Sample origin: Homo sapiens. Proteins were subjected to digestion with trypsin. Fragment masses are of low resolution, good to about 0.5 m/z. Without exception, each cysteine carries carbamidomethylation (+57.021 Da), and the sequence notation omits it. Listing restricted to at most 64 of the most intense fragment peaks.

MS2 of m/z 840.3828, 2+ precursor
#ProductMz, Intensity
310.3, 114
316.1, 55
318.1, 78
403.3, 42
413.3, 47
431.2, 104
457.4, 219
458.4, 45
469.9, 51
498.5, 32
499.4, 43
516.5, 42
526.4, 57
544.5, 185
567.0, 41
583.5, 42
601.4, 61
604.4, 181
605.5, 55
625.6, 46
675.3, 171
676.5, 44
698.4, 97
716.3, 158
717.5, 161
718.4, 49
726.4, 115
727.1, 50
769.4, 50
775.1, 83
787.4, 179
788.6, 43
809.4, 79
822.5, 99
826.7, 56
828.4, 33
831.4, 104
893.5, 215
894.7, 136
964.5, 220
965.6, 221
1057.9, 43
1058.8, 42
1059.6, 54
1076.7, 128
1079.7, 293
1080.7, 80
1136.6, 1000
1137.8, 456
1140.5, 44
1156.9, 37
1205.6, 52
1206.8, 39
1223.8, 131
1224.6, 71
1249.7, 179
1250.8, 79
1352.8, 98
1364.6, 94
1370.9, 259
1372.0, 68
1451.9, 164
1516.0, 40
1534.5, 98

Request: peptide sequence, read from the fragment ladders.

The neutral mass calculated from the precursor m/z 840.3828 and charge 2+ is 1678.751 Da.

Here is the y series, read from the C-terminus and starting from water plus a proton (19.018):
y2 310.3: +291.3 = a gap that fits C(+57.02) + M, or K/Q + Y (order open)
y3 457.4: +147.1 = F
y4 604.4: +147.0 = F
y5 675.3: +70.9 = A
y? 893.5: +218.2 = a gap that fits A + F, or A + M(+15.99), or M + S (order open)
y? 964.5: +71.0 = A
y? 1079.7: +115.2 = D
y? 1136.6: +56.9 = G
y? 1249.7: +113.1 = L/I
y? 1364.6: +114.9 = D
y? 1451.9: +87.3 = S
Last y ion to whole peptide (MH+): 227.9 = a gap that fits D + L/I, or E + V, or M + P, or N + N (order open)

b ladder from the N-terminus, baseline proton = 1.007:
b? 316.1: +315.1 = a gap that fits E + W (order open)
b? 431.2: +115.1 = D
b? 544.5: +113.3 = L/I
b? 601.4: +56.9 = G
b? 716.3: +114.9 = D
b? 787.4: +71.1 = A
b? 1076.7: +289.3 = a gap that fits C(+57.02) + E (order open)
b? 1223.8: +147.1 = F
b? 1370.9: +147.1 = F
Remaining mass between the last b ion and MH+ - H2O: 290.8 = a gap that fits C(+57.02) + M, or K/Q + Y (order open)

The steps fix <gap 227.9>SDLGDA<gap 218.2>AFF<gap 291.3>, where a mass stands for residues that they leave open. L = Leu or Ile.

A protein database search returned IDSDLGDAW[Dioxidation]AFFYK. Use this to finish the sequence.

ID accounts for the 227.9 gap (calc. 228.111).
W[Dioxidation] accounts for the 218.2 gap (calc. 218.069).
YK accounts for the 291.3 gap (calc. 291.158).
The whole peptide comes to 1678.752 Da, against 1678.751 measured.

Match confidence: highly likely
Ion assignments: 310.3 (y2); 316.1 (b3); 403.3 (a4); 413.3 (b4-H2O); 431.2 (b4); 457.4 (y3); 458.4 (y3 isotope); 516.5 (a5); 526.4 (b5-H2O); 544.5 (b5); 583.5 (b6-H2O); 601.4 (b6); 604.4 (y4); 605.5 (y4 isotope); 625.6 (y10++); 675.3 (y5); 698.4 (b7-H2O); 716.3 (b7); 717.5 (y12-H2O++); 726.4 (y12++); 769.4 (b8-H2O); 775.1 (y13-H2O++); 787.4 (b8); 788.6 (b8 isotope); 831.4 (parent-H2O++); 893.5 (y6); 894.7 (y6 isotope); 964.5 (y7); 1076.7 (b10); 1079.7 (y8); 1080.7 (y8 isotope); 1136.6 (y9); 1137.8 (y9 isotope); 1205.6 (b11-H2O); 1206.8 (b11-H2O isotope); 1223.8 (b11); 1224.6 (b11 isotope); 1249.7 (y10); 1250.8 (y10 isotope); 1352.8 (b12-H2O); 1364.6 (y11); 1370.9 (b12); 1372.0 (b12 isotope); 1451.9 (y12)